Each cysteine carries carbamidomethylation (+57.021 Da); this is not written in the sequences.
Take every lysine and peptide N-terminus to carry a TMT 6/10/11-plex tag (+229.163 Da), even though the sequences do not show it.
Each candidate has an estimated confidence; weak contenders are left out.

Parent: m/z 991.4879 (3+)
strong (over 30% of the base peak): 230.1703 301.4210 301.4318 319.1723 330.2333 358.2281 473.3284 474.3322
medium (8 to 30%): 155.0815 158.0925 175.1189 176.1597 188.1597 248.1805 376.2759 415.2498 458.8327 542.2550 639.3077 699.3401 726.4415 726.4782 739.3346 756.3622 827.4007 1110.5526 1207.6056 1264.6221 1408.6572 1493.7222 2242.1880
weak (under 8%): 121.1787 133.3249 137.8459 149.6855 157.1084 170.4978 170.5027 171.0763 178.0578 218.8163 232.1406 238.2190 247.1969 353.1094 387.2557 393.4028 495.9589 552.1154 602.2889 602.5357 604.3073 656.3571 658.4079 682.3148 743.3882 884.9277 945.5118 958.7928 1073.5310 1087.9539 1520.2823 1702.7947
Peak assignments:
157.1084	y1-H2O
158.0925	y1-NH3
175.1189	y1
230.1703	whole tag
232.1406	y2
319.1723	y3
330.2333	a1
358.2281	b1
387.2557	a2
415.2498	b2
602.2889	y6
604.3073	y13++
656.3571	b5
682.3148	y7-NH3
699.3401	y7
739.3346	y8-NH3
743.3882	b6
756.3622	y8
827.4007	y9
1073.5310	b21++
1110.5526	y12
1207.6056	y13
1264.6221	y14
Interpretation: QGPSGSSGERGPPGPMGPP(+15.99)GLAGPPGESGR
Confidence: good
Chemical formula: C121[13C]4H199N38[15N]O43S
Bonds covered: 14 of 29
Taxon: Mus musculus

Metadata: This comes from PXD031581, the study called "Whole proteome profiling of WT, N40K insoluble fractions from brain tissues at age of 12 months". In terms of species, the sample is from Mus musculus. Conditions of this sample: run type: fraction series; material: hippocampus; time: 12 months of age; extract: RIPA-insoluble fraction (8 M urea, 2% SDS); tmt mix: wild type and N40K transgenic; fraction: 30. Proteolysis: trypsin. MS/MS on Q Exactive HF, fragmentation by HCD.